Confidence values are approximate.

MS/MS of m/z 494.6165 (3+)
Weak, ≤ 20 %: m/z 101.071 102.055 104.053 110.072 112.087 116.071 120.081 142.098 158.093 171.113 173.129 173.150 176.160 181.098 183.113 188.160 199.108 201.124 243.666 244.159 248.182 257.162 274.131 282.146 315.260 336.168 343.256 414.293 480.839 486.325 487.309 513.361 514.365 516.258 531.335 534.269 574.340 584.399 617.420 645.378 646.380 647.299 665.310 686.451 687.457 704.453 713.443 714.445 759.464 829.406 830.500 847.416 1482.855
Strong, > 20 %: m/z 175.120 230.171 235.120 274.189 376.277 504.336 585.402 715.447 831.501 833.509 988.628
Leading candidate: HPTPTMLSIQK[TMT6plex]
Match confidence: confident, 99%
Modifications: a TMT 6/10/11-plex tag on K11
Elemental formula: C63[13C]4H113N16[15N]O18S
Calculated mass: 1480.8275 Da
Error: +0.1 ppm
Matched intensity: 35%
Residues the ladder does not order: H1-P2, P4-T5
Labelled peaks: 230.171 = whole tag, 504.336 = y2, 376.277 = y1, 235.120 = b2, 487.309 = y2-NH3, 110.072 = imm(H), 104.053 = imm(M), 665.310 = b6, 534.269 = b5, 704.453 = y4, 516.258 = b5-H2O, 647.299 = b6-H2O, 617.420 = y3, 336.168 = b3, 244.159 = y2-NH3 2+, 847.416 = b8-H2O, 486.325 = y2-H2O, 101.071 = imm(Q)

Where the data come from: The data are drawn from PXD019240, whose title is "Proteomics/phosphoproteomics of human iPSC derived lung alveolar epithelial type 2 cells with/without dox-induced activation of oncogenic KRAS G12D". Taxon: Homo sapiens. Conditions of this sample: strain: iPSC line with NKX2-1 GFP and SFTPC tdTomato reporters; material: iPSC-derived alveolar epithelial type 2 cells; genotype: doxycycline-inducible KRAS G12D in AAVS1; extract: whole proteome; tmt mix: doxycycline vs vehicle. Cleaved with trypsin. The mass spectrometer was Q Exactive HF-X. Fragment peaks have been charge-reduced to 1+ wherever their charge could be determined.